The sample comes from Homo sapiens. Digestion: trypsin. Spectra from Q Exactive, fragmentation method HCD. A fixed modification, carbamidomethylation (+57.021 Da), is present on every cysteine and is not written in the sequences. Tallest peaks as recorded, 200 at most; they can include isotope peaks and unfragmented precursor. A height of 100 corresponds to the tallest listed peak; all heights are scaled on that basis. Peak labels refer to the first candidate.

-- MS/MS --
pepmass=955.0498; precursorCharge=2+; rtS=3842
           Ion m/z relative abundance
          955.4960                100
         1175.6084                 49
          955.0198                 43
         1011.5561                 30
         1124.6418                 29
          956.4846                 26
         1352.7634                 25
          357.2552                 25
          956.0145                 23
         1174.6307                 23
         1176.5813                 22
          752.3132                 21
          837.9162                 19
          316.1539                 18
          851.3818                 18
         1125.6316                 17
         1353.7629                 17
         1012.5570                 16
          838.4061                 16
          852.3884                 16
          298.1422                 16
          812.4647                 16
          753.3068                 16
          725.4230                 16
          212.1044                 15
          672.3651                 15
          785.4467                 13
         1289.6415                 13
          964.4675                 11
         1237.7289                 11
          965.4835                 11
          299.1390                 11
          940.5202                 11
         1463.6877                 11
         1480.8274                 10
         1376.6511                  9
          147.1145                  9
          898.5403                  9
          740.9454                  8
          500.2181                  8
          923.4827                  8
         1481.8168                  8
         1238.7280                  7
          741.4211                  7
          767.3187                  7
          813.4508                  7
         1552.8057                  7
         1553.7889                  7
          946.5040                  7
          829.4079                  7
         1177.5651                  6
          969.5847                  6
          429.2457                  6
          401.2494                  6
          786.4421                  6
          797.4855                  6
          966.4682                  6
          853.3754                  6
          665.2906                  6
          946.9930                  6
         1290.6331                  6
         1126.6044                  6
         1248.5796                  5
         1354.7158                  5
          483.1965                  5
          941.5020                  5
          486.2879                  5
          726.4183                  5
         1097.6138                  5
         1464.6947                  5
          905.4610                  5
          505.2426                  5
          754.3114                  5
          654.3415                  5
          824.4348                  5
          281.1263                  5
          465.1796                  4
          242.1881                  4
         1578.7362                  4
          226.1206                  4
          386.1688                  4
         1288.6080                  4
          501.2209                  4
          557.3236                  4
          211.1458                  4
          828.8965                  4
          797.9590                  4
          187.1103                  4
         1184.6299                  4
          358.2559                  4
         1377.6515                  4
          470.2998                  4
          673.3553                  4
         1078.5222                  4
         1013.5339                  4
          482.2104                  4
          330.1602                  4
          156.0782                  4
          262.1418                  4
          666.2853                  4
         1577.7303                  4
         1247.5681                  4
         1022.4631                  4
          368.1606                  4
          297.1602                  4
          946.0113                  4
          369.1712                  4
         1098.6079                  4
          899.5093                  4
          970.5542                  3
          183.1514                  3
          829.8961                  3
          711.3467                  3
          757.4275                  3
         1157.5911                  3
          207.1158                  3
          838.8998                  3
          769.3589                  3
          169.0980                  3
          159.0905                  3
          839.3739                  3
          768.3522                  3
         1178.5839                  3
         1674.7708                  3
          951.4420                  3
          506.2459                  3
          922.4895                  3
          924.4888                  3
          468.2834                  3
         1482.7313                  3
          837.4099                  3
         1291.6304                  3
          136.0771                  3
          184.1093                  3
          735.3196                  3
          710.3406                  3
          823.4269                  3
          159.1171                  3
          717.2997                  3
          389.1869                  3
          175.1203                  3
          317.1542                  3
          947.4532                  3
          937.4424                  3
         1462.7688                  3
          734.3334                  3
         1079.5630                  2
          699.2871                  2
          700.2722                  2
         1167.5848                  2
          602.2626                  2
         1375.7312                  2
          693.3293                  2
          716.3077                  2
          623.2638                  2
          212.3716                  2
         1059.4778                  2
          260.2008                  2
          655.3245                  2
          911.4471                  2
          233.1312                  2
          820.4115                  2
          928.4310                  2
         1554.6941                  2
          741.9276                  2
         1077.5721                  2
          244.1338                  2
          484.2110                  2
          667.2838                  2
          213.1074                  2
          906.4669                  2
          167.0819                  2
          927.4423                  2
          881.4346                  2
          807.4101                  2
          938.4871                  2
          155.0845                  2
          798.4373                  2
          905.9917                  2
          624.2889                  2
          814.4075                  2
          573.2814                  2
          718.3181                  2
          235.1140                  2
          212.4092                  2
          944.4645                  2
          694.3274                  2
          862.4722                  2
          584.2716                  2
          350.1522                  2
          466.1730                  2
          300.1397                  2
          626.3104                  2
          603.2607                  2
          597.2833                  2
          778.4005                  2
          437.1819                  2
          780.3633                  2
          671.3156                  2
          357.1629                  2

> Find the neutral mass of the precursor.
Taking the proton mass 1.00728 off the m/z and then multiplying by 2 gives 1908.085 Da.

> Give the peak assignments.
147.1145  y1
159.1171  a2
169.0980  b2-H2O
187.1103  b2
242.1881  y2-H2O
260.2008  y2
298.1422  b3-H2O
316.1539  b3
317.1542  b3 M+1
357.2552  y3
358.2559  y3 M+1
429.2457  b4
468.2834  y4-H2O
470.2998  IKDI internal
486.2879  y4
557.3236  b5
654.3415  b6-H2O
655.3245  b6-NH3
672.3651  b6
725.4230  y7
785.4467  b7
797.4855  y15^2
812.4647  y8
898.5403  b8
923.4827  y9-NH3
924.4888  y9-NH3 M+1
940.5202  y9
946.5040  parent-NH3^2
969.5847  b9
1011.5561  y10
1012.5570  y10 M+1
1097.6138  b10
1098.6079  b10 M+1
1124.6418  y11
1184.6299  b11
1237.7289  y12
1238.7280  y12 M+1
1352.7634  b13
1353.7629  b13 M+1
1480.8274  y14
1552.8057  b15

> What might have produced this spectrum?
VSEIKDILAQSPAAEPLK
Estimated probability: 0.99
Apparently also in the isolation window: FSPNSSNPIIVSCGWDK (2+), giving y2 262.1418, y4 505.2426, y6 752.3132, y7 851.3818, y8 964.4675